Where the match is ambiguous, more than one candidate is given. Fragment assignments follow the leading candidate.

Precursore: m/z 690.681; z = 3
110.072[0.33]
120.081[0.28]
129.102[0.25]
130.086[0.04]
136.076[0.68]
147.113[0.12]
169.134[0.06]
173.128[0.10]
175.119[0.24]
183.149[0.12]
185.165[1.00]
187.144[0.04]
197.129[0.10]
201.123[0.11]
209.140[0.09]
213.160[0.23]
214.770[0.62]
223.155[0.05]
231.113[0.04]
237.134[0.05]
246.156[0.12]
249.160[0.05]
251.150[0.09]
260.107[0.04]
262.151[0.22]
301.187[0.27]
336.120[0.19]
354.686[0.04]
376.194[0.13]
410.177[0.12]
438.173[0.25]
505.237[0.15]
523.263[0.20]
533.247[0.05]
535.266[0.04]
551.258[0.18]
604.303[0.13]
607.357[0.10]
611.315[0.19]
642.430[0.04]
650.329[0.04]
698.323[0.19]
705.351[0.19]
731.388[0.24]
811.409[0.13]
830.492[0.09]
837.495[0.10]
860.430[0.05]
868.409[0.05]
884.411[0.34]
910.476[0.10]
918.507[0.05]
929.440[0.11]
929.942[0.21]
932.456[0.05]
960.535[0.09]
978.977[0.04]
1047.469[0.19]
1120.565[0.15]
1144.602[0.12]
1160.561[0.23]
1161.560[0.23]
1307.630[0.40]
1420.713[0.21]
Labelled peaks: none
Candidates: none found

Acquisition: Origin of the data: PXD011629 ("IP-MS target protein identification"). The sample: material: SDS-PAGE gel band of immunoprecipitate; treatment: immunoprecipitation with monoclonal antibody; extract: antibody pull-down, in-gel digest. Digestion protease: trypsin. MS/MS fragmentation: HCD.